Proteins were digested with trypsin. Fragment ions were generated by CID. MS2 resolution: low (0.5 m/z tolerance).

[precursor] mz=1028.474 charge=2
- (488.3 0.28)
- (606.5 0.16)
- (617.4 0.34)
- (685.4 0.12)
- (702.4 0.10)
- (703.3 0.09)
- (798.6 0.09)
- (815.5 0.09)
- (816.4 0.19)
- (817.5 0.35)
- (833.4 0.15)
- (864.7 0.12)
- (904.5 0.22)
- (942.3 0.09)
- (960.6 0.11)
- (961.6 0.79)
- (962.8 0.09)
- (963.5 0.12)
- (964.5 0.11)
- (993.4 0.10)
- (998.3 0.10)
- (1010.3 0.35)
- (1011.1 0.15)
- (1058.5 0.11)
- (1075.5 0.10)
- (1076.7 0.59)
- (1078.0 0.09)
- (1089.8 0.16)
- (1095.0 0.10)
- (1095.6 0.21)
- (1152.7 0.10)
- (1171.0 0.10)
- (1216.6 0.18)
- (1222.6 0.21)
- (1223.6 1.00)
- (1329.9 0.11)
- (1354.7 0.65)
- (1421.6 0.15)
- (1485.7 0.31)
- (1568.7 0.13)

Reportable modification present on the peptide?
Yep: a heavy SILAC label on R18.

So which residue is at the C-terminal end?
Arginine, symbol R.

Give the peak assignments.
* 488.3 = y4
* 617.4 = y5
* 817.5 = y7
* 904.5 = y8
* 961.6 = y9
* 1076.7 = y10
* 1223.6 = y11
* 1354.7 = y12
* 1485.7 = y13
* 702.4 = b6
* 833.4 = b7
* 1095.6 = b9
* 1568.7 = b14
* 1058.5 = y10-H2O
* 685.4 = b6-NH3
* 815.5 = b7-H2O
* 816.4 = b7-NH3
* 963.5 = b8-NH3
* 1222.6 = b11-NH3
* 1421.6 = b13-H2O
* 962.8 = y9 13C

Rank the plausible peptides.
VLDNEMMFDGSSIEGFVR[+10.0083] (prob. 99%)

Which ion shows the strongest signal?
Ion: y11. m/z: 1223.6. Corresponds to the last 11 residues (FDGSSIEGFVR), charge 1+.

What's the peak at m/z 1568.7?
m/z 1568.7: b14, the first 14 residues (VLDNEMMFDGSSIE), charge 1+.

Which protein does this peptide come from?
Glutamine synthetase (glnA, P0A040), residues 47 to 64; number of other genes with the same peptide: 5.